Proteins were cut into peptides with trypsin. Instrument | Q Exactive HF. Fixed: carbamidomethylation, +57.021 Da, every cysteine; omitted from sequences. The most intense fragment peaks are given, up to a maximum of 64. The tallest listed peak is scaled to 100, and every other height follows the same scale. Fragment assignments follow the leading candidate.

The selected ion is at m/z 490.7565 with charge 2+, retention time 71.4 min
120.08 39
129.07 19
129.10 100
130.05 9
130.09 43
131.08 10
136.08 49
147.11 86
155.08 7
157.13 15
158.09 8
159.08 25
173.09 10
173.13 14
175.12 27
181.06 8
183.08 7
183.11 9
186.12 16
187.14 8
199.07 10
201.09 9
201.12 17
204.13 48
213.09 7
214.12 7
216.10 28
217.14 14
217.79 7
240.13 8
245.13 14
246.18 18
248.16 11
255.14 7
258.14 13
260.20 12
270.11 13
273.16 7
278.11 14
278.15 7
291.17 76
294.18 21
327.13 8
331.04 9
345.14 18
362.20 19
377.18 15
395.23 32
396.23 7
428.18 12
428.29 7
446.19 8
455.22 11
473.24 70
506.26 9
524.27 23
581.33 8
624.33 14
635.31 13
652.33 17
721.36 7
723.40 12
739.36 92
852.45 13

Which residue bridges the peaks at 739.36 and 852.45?
The spacing comes out at 113.09. That corresponds to leucine or isoleucine (L/I), residue mass 113.08.

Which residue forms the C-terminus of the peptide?
Residue: lysine (K).

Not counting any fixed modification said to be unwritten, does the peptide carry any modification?
No modification to report.

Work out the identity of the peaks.
- 147.11: y1
- 294.18: y2
- 395.23: y3
- 524.27: y4
- 652.33: y5
- 739.36: y6
- 852.45: y7
- 129.07: b2
- 129.10: y1-H2O
- 130.09: y1-NH3
- 506.26: y4-H2O
- 635.31: y5-NH3
- 721.36: y6-H2O
- 327.13: int SQE-H2O
- 345.14: int SQE
- 446.19: int SQET
- 120.08: imm F

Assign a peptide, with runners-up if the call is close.
GAISQETFK
Posterior probability: 0.99